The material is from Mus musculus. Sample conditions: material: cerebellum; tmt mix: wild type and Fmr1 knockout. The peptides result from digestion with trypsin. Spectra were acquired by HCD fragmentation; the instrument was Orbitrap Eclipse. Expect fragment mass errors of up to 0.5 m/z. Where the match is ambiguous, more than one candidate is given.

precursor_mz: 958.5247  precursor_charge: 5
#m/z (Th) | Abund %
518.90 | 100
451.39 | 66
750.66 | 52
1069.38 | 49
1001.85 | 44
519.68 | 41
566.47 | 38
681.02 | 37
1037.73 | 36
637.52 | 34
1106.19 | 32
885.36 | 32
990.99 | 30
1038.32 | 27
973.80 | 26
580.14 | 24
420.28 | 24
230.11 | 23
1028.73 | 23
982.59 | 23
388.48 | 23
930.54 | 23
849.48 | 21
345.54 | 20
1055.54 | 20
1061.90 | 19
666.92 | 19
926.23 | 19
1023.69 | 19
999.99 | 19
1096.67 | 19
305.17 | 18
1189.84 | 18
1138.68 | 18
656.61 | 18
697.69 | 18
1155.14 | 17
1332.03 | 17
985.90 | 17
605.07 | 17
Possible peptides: {"[TMTpro]-DAIK[TMTpro]PNLM[Oxidation]QTLEGTPVFVHAGPFANIAHGNSSVLADK[TMTpro]": "90%"}
Chemical formula: C196[13C]21H346N50[15N]6O62S | Theoretical neutral mass: 4787.5890 Da | Matched intensity: 47% | Cleavages seen: 13 of 36 | Species: Mus musculus | Stretches of unproven order: A2-K4, P5-L7, M8-T14, P15-F17, V18-A20, G21-A27, H28-N30
Labelled peaks: 420.28 = b1; 451.39 = y1; 518.90 = b4²⁺; 566.47 = y2; 637.52 = y3; 681.02 = b7²⁺; 750.66 = y4; 849.48 = y5; 1001.85 = y17²⁺; 1023.69 = y7; 1069.38 = b14²⁺; 1096.67 = y19-H2O²⁺; 1155.14 = y20²⁺; 1332.03 = y10